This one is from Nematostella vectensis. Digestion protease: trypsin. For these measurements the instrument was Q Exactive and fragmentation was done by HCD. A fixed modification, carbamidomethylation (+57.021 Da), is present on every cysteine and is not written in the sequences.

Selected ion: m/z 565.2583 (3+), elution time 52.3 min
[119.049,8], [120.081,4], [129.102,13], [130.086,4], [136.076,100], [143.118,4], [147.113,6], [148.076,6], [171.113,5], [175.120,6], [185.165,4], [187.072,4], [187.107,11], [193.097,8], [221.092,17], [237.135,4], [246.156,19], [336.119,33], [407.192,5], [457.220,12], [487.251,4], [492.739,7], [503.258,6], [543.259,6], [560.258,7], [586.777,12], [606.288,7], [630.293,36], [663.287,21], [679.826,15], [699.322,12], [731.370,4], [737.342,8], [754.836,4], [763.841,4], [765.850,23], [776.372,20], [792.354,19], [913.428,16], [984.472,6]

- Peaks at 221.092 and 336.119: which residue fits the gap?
  A gap of 115.027 fits aspartate (D), residue mass 115.027.

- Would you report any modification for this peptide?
  No modifications to list.

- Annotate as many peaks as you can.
  175.120 -> y(1), 246.156 -> y(2), 503.258 -> y(5), 663.287 -> y(6), 776.372 -> y(7), 913.428 -> y(8), 457.220 -> y(8)^2+, 984.472 -> y(9), 492.739 -> y(9)^2+, 543.259 -> y(10)^2+, 586.777 -> y(11)^2+, 630.293 -> y(12)^2+, 679.826 -> y(13)^2+, 737.342 -> y(14)^2+, 765.850 -> y(15)^2+, 221.092 -> b(2), 336.119 -> b(3), 193.097 -> a(2), 187.072 -> internal GE, 187.107 -> internal VS, 136.076 -> immonium Y

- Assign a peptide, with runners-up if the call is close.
  YGDVSSTAHLCAGEAR - 0.99